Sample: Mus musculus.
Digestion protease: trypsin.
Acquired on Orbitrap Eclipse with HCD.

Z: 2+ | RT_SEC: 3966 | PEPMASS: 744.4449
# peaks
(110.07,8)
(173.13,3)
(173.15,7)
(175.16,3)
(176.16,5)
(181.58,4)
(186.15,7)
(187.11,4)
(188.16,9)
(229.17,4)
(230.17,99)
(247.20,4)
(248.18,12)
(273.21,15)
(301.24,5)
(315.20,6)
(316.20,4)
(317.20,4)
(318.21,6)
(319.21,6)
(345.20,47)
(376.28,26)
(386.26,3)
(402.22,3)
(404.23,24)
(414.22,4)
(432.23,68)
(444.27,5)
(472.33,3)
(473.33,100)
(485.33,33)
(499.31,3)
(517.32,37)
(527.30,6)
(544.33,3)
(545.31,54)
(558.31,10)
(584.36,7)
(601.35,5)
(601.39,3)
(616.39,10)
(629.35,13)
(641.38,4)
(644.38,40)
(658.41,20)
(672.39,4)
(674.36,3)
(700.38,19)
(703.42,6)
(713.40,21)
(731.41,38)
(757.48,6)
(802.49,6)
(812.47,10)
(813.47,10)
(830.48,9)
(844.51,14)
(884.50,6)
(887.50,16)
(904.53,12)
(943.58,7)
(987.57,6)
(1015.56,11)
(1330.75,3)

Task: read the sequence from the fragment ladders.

For precursor m/z 744.4449 and charge 2+: neutral mass 1486.875 Da.

y series, C-terminal end first, starting from the mass of water plus a proton (19.018):
y1 376.28: +357.26 = K(+229.16)
y2 473.33: +97.05 = P
y3 601.39: +128.06 = Q
y4 658.41: +57.02 = G
y5 757.48: +99.07 = V
y6 844.51: +87.03 = S
y7 943.58: +99.07 = V
The last y ion falls 544.30 short of MH+, which corresponds to a gap that may be E + W, after taking off the terminal +229.16 (this step gives no order)

b series, reading in from the N-terminus, initial value a proton (1.007):
b1 345.20: +344.19 = D with the terminal +229.16
b2 432.23: +87.03 = S
b3 545.31: +113.08 = L/I
b4 644.38: +99.07 = V
b5 731.41: +87.03 = S
b6 830.48: +99.07 = V
b7 887.50: +57.02 = G
b8 1015.56: +128.06 = Q
The whole peptide (MH+ - H2O) lies 454.31 above the last b ion, matching a gap that may be K(+229.16) + P (this step gives no order)

Sequence matched: [+229.1629]-DSIVSVGQPK[+229.1629] (theoretical mass 1486.876 Da). The steps do not tell L from I, so the letters chosen there are not shown by the ladders.

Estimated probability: 99%
Assignments:
ion	m/z
internal VS	187.11
intact tag	230.17
a1+	317.20
b1+	345.20
y1+	376.28
a2+	404.23
b2-H2O+	414.22
b2+	432.23
y2+	473.33
a3+	517.32
b3-H2O+	527.30
b3+	545.31
y3-NH3+	584.36
y3+	601.39
a4+	616.39
y4-NH3+	641.38
b4+	644.38
y4+	658.41
a5+	703.42
b5-H2O+	713.40
b5+	731.41
y5+	757.48
a6+	802.49
b6-H2O+	812.47
b6+	830.48
y6+	844.51
b7+	887.50
y7+	943.58
a8+	987.57
b8+	1015.56